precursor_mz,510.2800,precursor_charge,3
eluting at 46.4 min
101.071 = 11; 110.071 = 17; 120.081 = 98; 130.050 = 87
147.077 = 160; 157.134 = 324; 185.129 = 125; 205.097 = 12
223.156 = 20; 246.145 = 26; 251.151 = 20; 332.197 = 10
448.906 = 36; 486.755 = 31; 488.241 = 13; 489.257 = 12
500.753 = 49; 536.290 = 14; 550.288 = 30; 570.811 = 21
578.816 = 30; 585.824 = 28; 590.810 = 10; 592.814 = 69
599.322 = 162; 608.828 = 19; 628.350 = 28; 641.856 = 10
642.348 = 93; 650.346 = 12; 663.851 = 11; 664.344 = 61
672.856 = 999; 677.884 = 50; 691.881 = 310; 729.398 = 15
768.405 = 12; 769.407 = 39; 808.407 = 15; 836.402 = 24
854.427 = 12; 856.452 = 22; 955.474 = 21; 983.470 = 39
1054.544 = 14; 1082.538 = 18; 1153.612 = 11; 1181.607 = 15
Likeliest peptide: AIFGGARPREEVVQ
Posterior probability: 0.99
Molecular formula: C67H109N21O20
Precursor mass error: +1.6 ppm
Share of listed intensity explained: 81%
Source protein: Eukaryotic translation initiation factor 4H (EIF4H, Q15056)
Protein positions: 231-244
Organism: Homo sapiens
Order not shown by the fragments: G5-R7, P8-E11
Assigned peaks:
101.071 = 11 immonium Q; 110.071 = 17 n/a; 120.081 = 98 immonium F; 130.050 = 87 y1-NH3
147.077 = 160 y1; 157.134 = 324 a2; 185.129 = 125 b2; 205.097 = 12 int. FG
223.156 = 20 n/a; 246.145 = 26 y2; 251.151 = 20 n/a; 332.197 = 10 b3
448.906 = 36 y12+++; 486.755 = 31 n/a; 488.241 = 13 n/a; 489.257 = 12 n/a
500.753 = 49 n/a; 536.290 = 14 n/a; 550.288 = 30 n/a; 570.811 = 21 y10++
578.816 = 30 n/a; 585.824 = 28 n/a; 590.810 = 10 y11-NH3++; 592.814 = 69 b11++
599.322 = 162 y11++; 608.828 = 19 n/a; 628.350 = 28 n/a; 641.856 = 10 n/a
642.348 = 93 b12++; 650.346 = 12 n/a; 663.851 = 11 y12-H2O++; 664.344 = 61 y12-NH3++
672.856 = 999 y12++; 677.884 = 50 n/a; 691.881 = 310 b13++; 729.398 = 15 y13++
768.405 = 12 n/a; 769.407 = 39 n/a; 808.407 = 15 n/a; 836.402 = 24 n/a
854.427 = 12 n/a; 856.452 = 22 y7; 955.474 = 21 n/a; 983.470 = 39 n/a
1054.544 = 14 n/a; 1082.538 = 18 n/a; 1153.612 = 11 n/a; 1181.607 = 15 n/a

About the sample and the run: Source organism: Homo sapiens. The sample: run type: fraction series; strain: SK-N-MC expressing HLA-A*02:01; material: cells; health: Ewing sarcoma; treatment: interferon gamma; dose: 100 IU/mL; time: 24 h; extract: HLA class I peptides (bb7.2 immunoprecipitation); fraction: 7. Was there a digestion step? No, the peptides were measured without protease treatment. Recorded with HCD fragmentation (instrument: Orbitrap Fusion).